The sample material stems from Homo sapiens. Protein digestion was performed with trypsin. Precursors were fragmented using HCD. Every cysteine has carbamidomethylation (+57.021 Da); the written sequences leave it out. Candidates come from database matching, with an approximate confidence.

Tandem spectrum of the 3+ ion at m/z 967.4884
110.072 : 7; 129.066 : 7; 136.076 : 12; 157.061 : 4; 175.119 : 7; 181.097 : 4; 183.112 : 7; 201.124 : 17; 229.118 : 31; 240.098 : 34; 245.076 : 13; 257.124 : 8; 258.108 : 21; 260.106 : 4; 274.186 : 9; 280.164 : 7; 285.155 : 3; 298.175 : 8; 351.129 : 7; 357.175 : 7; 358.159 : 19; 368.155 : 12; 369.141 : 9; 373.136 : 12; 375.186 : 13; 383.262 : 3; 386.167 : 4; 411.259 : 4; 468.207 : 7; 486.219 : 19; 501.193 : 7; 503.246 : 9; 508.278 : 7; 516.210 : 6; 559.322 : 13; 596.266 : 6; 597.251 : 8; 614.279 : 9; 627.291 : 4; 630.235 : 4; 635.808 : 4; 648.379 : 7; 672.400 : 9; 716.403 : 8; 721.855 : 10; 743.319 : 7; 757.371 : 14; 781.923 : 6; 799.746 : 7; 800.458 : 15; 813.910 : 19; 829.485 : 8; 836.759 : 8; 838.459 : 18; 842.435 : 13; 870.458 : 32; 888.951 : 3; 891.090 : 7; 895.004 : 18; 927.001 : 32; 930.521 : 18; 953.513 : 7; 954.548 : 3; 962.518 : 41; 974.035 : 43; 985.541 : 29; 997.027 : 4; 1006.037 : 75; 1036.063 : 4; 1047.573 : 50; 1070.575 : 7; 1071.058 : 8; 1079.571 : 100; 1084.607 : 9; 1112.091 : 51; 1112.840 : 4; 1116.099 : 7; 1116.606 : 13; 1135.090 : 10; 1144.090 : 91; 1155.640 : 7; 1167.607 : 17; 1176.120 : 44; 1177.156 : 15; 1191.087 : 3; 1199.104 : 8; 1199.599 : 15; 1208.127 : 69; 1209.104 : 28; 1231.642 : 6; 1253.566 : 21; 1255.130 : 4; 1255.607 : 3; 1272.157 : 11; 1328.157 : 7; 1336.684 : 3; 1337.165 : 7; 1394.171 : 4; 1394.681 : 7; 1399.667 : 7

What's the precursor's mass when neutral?
Computed: 2899.443 Da. Method: (m/z − 1.00728) × 3.

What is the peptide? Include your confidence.
LDEQQEFSAIILATAGLQRM[Oxidation]GWHNR
ID confidence: 99%
Close rivals: none

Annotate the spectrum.
175.119 (y1); 635.808 (y10^2+); 721.855 (y12^2+); 757.371 (y13^2+); 813.910 (y14^2+); 870.458 (y15^2+); 927.001 (y16^2+); 962.518 (y17^2+); 1006.037 (y18^2+); 1079.571 (y19^2+); 1144.090 (y20^2+); 1208.127 (y21^2+); 1272.157 (y22^2+); 1336.684 (y23^2+); 1394.171 (y24^2+); 229.118 (b2); 358.159 (b3); 486.219 (b4); 614.279 (b5); 743.319 (b6); 781.923 (y14-CH4SO^2+); 838.459 (y15-CH4SO^2+); 895.004 (y16-CH4SO^2+); 930.521 (y17-CH4SO^2+); 953.513 (y17-H2O^2+); 974.035 (y18-CH4SO^2+); 997.027 (y18-H2O^2+); 1047.573 (y19-CH4SO^2+); 1070.575 (y19-H2O^2+); 1071.058 (y19-NH3^2+); 1112.091 (y20-CH4SO^2+); 1135.090 (y20-H2O^2+); 1176.120 (y21-CH4SO^2+); 1199.104 (y21-H2O^2+); 1199.599 (y21-NH3^2+); 1328.157 (y23-NH3^2+); 468.207 (b4-H2O); 596.266 (b5-H2O); 597.251 (b5-NH3); 201.124 (a2); 129.066 (internal AG); 240.098 (internal EQ-H2O); 245.076 (internal DE); 257.124 (internal QQ); 258.108 (internal EQ); 368.155 (internal EQQ-H2O); 373.136 (internal DEQ); 386.167 (internal EQQ); 501.193 (internal DEQQ); 110.072 (H immonium); 1394.681 (y24^2+ 13C)

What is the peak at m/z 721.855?
Peak m/z 721.855 -> y12^2+: the last 12 residues (TAGLQRMGWHNR), charge 2+.

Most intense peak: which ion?
m/z 1079.571: y19^2+, the last 19 residues (FSAIILATAGLQRMGWHNR), charge 2+.

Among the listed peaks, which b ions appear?
b2, b3, b4, b5 and b6.

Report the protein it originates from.
Porphobilinogen deaminase (HMBS, P08397), residues 177 to 201.